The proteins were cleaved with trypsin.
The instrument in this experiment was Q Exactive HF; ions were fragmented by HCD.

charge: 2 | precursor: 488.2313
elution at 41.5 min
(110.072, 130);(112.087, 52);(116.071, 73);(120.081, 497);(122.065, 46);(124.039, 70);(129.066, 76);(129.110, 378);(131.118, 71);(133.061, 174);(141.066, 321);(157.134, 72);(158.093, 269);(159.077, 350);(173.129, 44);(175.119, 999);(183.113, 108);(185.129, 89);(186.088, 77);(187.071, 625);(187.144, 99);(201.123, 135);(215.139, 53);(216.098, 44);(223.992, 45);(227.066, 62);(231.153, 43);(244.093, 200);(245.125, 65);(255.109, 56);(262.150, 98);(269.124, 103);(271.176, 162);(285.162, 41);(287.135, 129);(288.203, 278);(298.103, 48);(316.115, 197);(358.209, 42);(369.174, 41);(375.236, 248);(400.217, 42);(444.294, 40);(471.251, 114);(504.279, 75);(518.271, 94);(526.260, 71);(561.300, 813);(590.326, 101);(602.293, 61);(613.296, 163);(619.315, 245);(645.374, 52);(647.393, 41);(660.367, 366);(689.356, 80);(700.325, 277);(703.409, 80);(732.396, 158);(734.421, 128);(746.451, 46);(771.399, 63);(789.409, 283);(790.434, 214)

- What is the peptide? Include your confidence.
  AGFSSTSYR - 99%

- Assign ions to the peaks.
  - immonium R-NH3, 112.09
- immonium F, 120.08
- b2, 129.07
- y1-NH3, 158.09
- y1, 175.12
- y4, 526.26
- y5, 613.30
- y6, 700.33
Apparently also in the isolation window: GEEVGELSR, charge 2, m/z 488.24; its peaks: b2 187.07, y2 262.15, b3 316.12, y3 375.24, y4 504.28, y5 561.30, y6 660.37, y7 789.41